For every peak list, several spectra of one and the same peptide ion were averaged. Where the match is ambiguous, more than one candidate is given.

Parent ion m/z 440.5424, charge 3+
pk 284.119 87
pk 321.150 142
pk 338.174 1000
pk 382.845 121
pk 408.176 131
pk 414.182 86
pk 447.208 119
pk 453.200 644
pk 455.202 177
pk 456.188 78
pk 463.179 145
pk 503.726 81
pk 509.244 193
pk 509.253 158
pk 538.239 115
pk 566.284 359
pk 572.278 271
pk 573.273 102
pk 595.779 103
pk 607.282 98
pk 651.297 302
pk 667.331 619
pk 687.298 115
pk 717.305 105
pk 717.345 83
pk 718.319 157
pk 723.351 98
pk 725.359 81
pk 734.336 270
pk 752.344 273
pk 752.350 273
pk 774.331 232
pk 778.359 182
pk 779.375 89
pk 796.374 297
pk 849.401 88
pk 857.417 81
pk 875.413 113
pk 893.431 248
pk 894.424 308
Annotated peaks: 338.174: y2+, 572.278: y4+, 687.298: y5+, 774.331: y6+, 456.188: y7++, 573.273: b10++, 321.150: y2-NH3+, 408.176: y3-NH3+, 447.208: y7-H2O++, 503.726: y8-H2O++, 453.200: internal IHSD
Proposed peptides:
- GTHIHSDFSYR, probability 99%
Molecular formula: C58H82N18O18
Calculated monoisotopic mass: 1318.6054 Da
Matched intensity: 35%
Residues the ladder does not order: G1-I4, F8-S9

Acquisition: Species of origin: Zea mays. The method of fragmentation was CID.